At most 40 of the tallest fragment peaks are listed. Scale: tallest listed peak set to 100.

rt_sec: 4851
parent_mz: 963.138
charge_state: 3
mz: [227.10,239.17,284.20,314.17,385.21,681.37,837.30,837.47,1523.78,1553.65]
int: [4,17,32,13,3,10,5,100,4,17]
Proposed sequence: IAVVDPEGSAFYDGWAGTVDPPAGRPSR
Probability correct: 0.60
Labelled peaks:
* 227.10 = PE internal
* 284.20 = b3+
* 314.17 = VVD internal
* 385.21 = AVVD internal
* 837.47 = y8+
* 1523.78 = y15+

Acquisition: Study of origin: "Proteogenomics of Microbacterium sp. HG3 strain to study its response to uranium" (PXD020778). The sample analysed here came from Microbacterium sp. Sample details: strain: HG3. enzyme=trypsin. Which instrument? Q Exactive HF.